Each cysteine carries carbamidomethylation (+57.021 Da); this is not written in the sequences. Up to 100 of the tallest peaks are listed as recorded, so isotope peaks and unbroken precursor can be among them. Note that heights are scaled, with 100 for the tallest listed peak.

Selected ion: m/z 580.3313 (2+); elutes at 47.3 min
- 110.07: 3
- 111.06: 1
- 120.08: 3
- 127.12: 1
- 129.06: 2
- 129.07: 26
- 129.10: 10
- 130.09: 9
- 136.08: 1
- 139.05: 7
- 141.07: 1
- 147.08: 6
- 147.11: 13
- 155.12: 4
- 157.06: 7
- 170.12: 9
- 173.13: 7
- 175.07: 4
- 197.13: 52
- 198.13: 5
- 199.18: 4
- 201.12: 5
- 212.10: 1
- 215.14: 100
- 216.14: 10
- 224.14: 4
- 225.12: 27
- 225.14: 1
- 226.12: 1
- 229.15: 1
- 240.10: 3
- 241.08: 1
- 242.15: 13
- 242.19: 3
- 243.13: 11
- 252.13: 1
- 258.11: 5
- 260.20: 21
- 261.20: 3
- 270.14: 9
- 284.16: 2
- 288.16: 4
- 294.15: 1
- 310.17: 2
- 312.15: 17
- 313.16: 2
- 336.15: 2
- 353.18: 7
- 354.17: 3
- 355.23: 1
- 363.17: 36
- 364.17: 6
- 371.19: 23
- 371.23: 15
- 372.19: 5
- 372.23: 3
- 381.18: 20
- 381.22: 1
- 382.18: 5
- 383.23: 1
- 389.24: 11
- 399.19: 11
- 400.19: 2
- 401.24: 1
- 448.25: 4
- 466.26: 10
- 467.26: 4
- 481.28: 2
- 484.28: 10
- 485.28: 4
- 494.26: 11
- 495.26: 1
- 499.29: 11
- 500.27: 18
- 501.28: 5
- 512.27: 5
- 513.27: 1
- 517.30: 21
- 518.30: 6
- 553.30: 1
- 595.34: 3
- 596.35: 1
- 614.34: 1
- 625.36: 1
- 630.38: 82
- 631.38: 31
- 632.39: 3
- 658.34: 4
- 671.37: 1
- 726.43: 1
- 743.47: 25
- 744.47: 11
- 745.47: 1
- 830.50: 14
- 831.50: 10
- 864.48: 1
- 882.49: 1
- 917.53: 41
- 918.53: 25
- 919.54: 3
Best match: EISSILQELK [0.99]
Formula: C51H90N12O18; Precursor error: -1.3 ppm
Peak labels: 129.10 y1-H2O; 130.09 y1-NH3; 147.08 internal SS-CO; 147.11 y1; 157.06 internal SS-H2O; 173.13 internal IS-CO; 175.07 internal SS; 201.12 internal IS; 215.14 a2; 216.14 a2 M+1; 225.12 b2-H2O; 226.12 b2-H2O M+1; 240.10 internal QE-H2O; 242.15 internal LQ; 242.19 y2-H2O; 243.13 b2; 258.11 internal QE; 260.20 y2; 261.20 y2 M+1; 270.14 internal ISS-H2O; 288.16 internal ISS; 312.15 b3-H2O; 313.16 b3-H2O M+1; 353.18 internal LQE-H2O; 355.23 internal ILQ; 371.19 internal LQE; 371.23 y3-H2O; 372.19 internal LQE M+1; 372.23 y3-H2O M+1; 389.24 y3; 399.19 b4-H2O; 400.19 b4-H2O M+1; 401.24 internal ISSI; 484.28 internal ILQE; 485.28 internal ILQE M+1; 499.29 y4-H2O; 500.27 y4-NH3; 501.28 y4-NH3 M+1; 512.27 b5-H2O; 513.27 b5-H2O M+1; 517.30 y4; 518.30 y4 M+1; 625.36 b6-H2O; 630.38 y5; 631.38 y5 M+1; 632.39 y5 M+2; 726.43 y6-NH3; 743.47 y6; 744.47 y6 M+1; 745.47 y6 M+2; 830.50 y7; 831.50 y7 M+1; 917.53 y8; 918.53 y8 M+1; 919.54 y8 M+2

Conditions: The specimen is from Homo sapiens. Fragmentation | HCD.